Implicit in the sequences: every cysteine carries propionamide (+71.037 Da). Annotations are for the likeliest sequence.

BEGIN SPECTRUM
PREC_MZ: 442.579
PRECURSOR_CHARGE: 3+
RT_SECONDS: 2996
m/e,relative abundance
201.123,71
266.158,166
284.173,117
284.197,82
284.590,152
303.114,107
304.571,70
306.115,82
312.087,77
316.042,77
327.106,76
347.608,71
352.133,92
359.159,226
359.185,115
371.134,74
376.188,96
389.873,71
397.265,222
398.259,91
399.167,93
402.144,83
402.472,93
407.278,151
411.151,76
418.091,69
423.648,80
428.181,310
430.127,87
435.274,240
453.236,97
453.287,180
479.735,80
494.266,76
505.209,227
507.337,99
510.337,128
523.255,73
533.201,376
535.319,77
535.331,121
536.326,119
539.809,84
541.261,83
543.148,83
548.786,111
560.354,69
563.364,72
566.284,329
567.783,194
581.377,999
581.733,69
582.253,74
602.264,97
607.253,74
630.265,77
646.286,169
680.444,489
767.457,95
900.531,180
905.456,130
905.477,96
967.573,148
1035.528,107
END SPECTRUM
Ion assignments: y2-H2O (266.158), y2 (284.173), int(LVA) (284.197), b3 (359.159), y7++ (397.265), int(ALLH) (435.274), a4 (505.209), y4 (510.337), b4 (533.201), y9-NH3++ (539.809), y5 (581.377), b5 (646.286), y6 (680.444), y8 (967.573)
Likeliest peptide: TEQCLVALLHK (99%)
Mods: only the fixed ones
Formula: C58H100N16O17S
Calculated mass: 1324.7173 Da
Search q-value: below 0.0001
Taxon: Homo sapiens
Precursor neutral mass: 1324.715 Da
Order not fixed by the main ion series: T1-Q3, H10-K11

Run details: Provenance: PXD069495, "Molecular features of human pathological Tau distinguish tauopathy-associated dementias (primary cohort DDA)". Taxonomy: Homo sapiens. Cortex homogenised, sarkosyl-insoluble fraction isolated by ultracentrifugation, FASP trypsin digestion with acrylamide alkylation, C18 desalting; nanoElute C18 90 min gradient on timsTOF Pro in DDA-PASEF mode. Experimental condition: material: cerebral cortex; clinical group: chronic traumatic encephalopathy; extract: sarkosyl-insoluble fraction. The protease used was trypsin. MS used: timsTOF Pro.